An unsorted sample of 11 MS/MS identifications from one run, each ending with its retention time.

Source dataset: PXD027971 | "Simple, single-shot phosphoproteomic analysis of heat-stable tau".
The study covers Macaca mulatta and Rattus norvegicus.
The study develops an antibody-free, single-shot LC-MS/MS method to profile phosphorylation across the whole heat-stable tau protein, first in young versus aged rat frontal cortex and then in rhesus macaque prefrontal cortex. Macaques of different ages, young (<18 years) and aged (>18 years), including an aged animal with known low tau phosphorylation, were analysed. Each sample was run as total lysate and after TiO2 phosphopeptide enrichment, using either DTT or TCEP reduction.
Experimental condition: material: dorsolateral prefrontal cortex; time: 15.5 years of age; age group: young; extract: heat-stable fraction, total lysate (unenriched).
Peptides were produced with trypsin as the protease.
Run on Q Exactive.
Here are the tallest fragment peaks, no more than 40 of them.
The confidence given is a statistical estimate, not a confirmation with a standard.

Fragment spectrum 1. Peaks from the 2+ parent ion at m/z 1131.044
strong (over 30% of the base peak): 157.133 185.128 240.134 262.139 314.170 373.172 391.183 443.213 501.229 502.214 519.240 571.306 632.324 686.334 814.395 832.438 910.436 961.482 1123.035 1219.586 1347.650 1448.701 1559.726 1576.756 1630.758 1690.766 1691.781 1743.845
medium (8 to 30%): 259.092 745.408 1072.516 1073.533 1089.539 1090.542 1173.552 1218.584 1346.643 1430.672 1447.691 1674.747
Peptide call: ALEEKDQTQEQESLLQEDK [99%]
Labelled peaks: 632.324 y5; 519.240 y4; 373.172 y3-H2O; 832.438 y7; 502.214 y4-NH3; 262.139 y2; 686.334 b6; 185.128 b2; 391.183 y3; 1690.766 y14; 157.133 a2; 443.213 b4; 314.170 b3; 814.395 b7; 501.229 y4-H2O; 961.482 y8; 571.306 b5; 1447.691 y12; 1430.672 y12-NH3; 745.408 y6; 1090.542 y9 isotope; 1218.584 y10; 1089.539 y9; 1072.516 y9-NH3; 1346.643 y11; 259.092 internal EE
tR = 71.9 min

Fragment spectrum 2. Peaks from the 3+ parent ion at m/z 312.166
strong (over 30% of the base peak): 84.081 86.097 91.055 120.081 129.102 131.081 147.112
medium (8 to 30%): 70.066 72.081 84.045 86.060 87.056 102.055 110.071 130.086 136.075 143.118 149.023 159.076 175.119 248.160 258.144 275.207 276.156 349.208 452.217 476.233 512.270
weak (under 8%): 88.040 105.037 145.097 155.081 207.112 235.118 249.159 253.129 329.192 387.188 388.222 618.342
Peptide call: SASADDIKK [99%]
Labelled peaks: 86.097 immonium L/I; 84.081 immonium K-NH3; 131.081 a2; 129.102 y1-H2O; 147.112 y1; 130.086 y1-NH3; 159.076 b2; 275.207 y2; 618.342 y5; 88.040 immonium D
tR = 20.0 min

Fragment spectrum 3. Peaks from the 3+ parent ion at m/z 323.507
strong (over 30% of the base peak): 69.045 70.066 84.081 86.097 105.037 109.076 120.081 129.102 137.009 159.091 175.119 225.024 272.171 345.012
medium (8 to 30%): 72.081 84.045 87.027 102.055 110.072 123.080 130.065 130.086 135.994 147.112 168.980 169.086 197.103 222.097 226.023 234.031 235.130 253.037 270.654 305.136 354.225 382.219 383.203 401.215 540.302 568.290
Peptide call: GRPAWEPR [95%]
Labelled peaks: 272.171 y2; 70.066 immonium P; 175.119 y1; 159.091 immonium W; 382.219 b4; 102.055 immonium E; 84.045 immonium E-H2O; 568.290 b5; 540.302 a5; 354.225 a4; 197.103 b2-NH3; 383.203 y3-H2O; 401.215 y3
tR = 67.1 min

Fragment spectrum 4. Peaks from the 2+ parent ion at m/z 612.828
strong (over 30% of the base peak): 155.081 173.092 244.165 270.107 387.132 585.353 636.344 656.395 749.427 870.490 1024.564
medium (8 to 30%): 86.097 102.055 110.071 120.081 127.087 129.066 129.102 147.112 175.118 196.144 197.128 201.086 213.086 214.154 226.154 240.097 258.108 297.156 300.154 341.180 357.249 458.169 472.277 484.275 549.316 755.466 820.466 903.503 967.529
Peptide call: AEGPDVALDLPK [99%]
Labelled peaks: 656.395 y6; 244.165 y2; 173.092 a2; 270.107 internal GPD; 870.490 y8; 1024.564 y10; 585.353 y5; 155.081 internal GP; 201.086 b2; 86.097 immonium L/I; 755.466 y7; 129.102 y1-H2O; 484.275 y9 2+; 102.055 immonium E; 213.086 internal PD; 127.087 internal GP-CO; 240.097 b3-H2O; 357.249 y3; 258.108 b3; 147.112 y1; 472.277 y4; 300.154 internal ALD; 226.154 y2-H2O
Probably mixed in: EQM[Oxidation]AISGGFIR, charge 2, m/z 612.80; its peaks: 175.118 y1; 549.316 y5; 636.344 y6; 749.427 y7; 820.466 y8
tR = 97.9 min

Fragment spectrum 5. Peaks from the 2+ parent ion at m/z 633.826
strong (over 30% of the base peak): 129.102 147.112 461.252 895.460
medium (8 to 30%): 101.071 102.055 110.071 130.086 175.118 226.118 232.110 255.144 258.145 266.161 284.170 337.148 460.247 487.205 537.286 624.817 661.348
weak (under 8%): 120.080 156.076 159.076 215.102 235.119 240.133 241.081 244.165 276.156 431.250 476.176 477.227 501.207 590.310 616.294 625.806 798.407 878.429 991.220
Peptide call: ENKPHALNSEK [99%]
Labelled peaks: 129.102 y1-H2O; 895.460 y8; 147.112 y1; 110.071 immonium H; 624.817 prec-H2O 2+; 130.086 y1-NH3; 102.055 a1; 661.348 y6; 258.145 y2-H2O; 798.407 y7; 590.310 y5; 276.156 y2; 878.429 y8-NH3; 477.227 y4
tR = 34.7 min

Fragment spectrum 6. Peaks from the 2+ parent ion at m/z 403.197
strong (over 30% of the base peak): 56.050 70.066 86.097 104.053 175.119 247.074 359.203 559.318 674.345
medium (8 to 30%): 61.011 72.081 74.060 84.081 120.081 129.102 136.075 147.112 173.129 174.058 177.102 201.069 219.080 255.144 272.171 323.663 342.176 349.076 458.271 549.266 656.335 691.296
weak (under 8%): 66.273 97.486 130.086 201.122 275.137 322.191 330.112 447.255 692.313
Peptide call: MDTVSPR [99%]
Labelled peaks: 104.053 immonium M; 559.318 y5; 70.066 immonium P; 674.345 y6; 175.119 y1; 359.203 y3; 247.074 b2; 458.271 y4; 219.080 a2; 656.335 y6-H2O; 255.144 y2-NH3; 173.129 internal TV-CO; 72.081 immonium V; 74.060 immonium T; 272.171 y2; 342.176 y3-NH3; 201.122 internal TV; 330.112 b3-H2O
tR = 30.1 min

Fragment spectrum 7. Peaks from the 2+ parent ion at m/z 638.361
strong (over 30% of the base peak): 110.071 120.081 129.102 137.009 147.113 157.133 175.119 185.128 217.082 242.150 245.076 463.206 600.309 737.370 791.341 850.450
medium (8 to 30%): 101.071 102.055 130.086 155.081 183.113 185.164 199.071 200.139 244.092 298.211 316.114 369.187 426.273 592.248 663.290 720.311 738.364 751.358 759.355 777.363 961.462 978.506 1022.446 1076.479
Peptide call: ALLQIHPEAQR [99%]
Labelled peaks: 600.309 y5; 737.370 y6; 110.071 immonium H; 175.119 y1; 850.450 y7; 185.128 b2; 157.133 a2; 978.506 y8; 101.071 immonium Q; 426.273 b4; 298.211 b3; 102.055 immonium E; 369.187 y6 2+
tR = 79.8 min

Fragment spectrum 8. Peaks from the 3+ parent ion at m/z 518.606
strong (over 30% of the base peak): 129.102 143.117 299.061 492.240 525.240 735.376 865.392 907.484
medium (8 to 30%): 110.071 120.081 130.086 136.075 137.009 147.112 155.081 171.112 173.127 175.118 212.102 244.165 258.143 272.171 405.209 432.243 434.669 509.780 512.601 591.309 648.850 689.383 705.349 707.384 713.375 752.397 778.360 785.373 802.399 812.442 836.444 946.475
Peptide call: QEQRPLPNVSTER [99%]
Labelled peaks: 492.240 y4; 525.240 b4-NH3; 735.376 b6-NH3; 802.399 y7; 512.601 prec-H2O 3+; 175.118 y1; 705.349 y6; 591.309 y5; 946.475 b8-NH3; 405.209 y3; 785.373 y7-NH3; 648.850 y11 2+; 713.375 y12 2+; 752.397 b6
tR = 55.0 min

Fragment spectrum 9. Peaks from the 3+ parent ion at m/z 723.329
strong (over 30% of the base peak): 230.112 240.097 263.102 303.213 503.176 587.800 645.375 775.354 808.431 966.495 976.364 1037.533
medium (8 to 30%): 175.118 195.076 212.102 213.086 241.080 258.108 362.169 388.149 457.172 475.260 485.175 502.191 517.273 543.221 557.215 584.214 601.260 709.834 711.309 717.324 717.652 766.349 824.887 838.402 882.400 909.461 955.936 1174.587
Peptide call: QEFDVMEDHAGTYGLGDRK [99%]
Labelled peaks: 966.495 y9; 1037.533 y10; 503.176 b4-NH3; 263.102 internal FD; 775.354 y14 2+; 976.364 b8-H2O; 303.213 y2; 808.431 y7; 240.097 b2-H2O; 587.800 y11 2+; 230.112 a2; 824.887 y15 2+; 955.936 y17 2+; 475.260 y4; 502.191 b4-H2O; 258.108 b2; 882.400 y16 2+; 241.080 b2-NH3; 388.149 b3-NH3; 557.215 b9-H2O 2+; 1174.587 y11; 717.652 prec-NH3 3+; 709.834 y13 2+; 601.260 b5-H2O; 766.349 y14-H2O 2+; 362.169 internal FDV; 717.324 prec-H2O 3+
tR = 106.4 min

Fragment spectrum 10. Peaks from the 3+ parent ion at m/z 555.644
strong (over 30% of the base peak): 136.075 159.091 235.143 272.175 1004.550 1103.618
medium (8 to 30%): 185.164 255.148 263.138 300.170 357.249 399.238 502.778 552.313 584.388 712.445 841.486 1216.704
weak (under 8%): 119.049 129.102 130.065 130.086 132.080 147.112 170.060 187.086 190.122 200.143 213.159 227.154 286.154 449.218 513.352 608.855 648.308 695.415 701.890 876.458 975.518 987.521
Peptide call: YVWLVYEQARPLK [99%]
Labelled peaks: 136.075 immonium Y; 235.143 a2; 1004.550 y8; 272.175 internal WL-CO; 159.091 immonium W; 1103.618 y9; 300.170 internal WL; 841.486 y7; 712.445 y6; 263.138 b2; 552.313 y9 2+; 185.164 internal LV-CO; 584.388 y5; 502.778 y8 2+; 1216.704 y10; 399.238 internal VWL; 357.249 y3; 608.855 y10 2+; 147.112 y1; 701.890 y11 2+; 286.154 internal VW; 513.352 y4; 129.102 y1-H2O; 130.086 y1-NH3; 449.218 b3; 213.159 internal LV; 987.521 y8-NH3; 695.415 y6-NH3
tR = 134.7 min

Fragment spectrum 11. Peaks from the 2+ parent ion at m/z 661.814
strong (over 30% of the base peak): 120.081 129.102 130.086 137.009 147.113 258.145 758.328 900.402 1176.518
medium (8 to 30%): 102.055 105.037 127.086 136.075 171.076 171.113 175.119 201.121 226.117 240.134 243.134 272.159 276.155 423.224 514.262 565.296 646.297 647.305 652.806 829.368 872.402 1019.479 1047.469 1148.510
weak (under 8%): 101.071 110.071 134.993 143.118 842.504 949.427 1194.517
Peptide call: ERLDEDAAFEK [98%]
Labelled peaks: 129.102 y1-H2O; 120.081 immonium F; 900.402 b8; 147.113 y1; 130.086 y1-NH3; 258.145 y2-H2O; 758.328 b6; 1176.518 b10; 1047.469 b9; 829.368 b7; 102.055 a1; 276.155 y2; 423.224 y3; 1019.479 y9-H2O; 565.296 y5; 652.806 prec-H2O 2+; 514.262 b4
tR = 64.2 min